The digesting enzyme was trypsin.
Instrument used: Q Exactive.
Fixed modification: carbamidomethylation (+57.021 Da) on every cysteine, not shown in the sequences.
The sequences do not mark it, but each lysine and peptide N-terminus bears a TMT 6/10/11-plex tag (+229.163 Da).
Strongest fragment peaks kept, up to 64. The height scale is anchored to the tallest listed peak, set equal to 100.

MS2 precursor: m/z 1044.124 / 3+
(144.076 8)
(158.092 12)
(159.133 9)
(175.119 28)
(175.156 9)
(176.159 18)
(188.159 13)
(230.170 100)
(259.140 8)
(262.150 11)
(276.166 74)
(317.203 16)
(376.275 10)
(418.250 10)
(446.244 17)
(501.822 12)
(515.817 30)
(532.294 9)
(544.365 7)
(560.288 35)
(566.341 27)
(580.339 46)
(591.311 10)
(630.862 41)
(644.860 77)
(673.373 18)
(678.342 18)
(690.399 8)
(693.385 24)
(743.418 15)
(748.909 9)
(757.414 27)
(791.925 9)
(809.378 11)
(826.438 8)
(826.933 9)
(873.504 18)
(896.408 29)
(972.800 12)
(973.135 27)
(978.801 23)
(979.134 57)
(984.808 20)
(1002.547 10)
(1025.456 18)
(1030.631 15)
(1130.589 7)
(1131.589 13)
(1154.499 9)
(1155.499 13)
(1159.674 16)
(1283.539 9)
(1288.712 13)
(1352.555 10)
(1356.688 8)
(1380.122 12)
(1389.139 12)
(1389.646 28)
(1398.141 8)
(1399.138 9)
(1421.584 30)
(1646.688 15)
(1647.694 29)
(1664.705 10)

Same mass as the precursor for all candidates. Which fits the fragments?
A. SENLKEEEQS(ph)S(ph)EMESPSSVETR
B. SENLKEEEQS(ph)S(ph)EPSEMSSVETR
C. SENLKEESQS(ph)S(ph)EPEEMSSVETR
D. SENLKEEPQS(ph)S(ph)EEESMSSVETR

SENLKEEPQS(ph)S(ph)EEESMSSVETR, option D. The b and y ions that match come to 14 for A, 16 for B, 15 for C and 21 for D.

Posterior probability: 99%
Peak assignments:
* 175.119 = y1
* 276.166 = y2
* 591.311 = y5
* 678.342 = y6
* 809.378 = y7
* 896.408 = y8
* 1025.456 = y9
* 1154.499 = y10
* 1283.539 = y11
* 317.203 = b1
* 446.244 = b2
* 560.288 = b3
* 673.373 = b4
* 1030.631 = b5
* 515.817 = b5(2+)
* 1159.674 = b6
* 580.339 = b6(2+)
* 1288.712 = b7
* 644.860 = b7(2+)
* 693.385 = b8(2+)
* 757.414 = b9(2+)
* 158.092 = y1-NH3
* 259.140 = y2-NH3
* 1352.555 = y12-H3PO4
* 748.909 = b9-NH3(2+)
* 791.925 = b10-H3PO4(2+)
* 418.250 = a2
* 532.294 = a3
* 230.170 = cleaved tag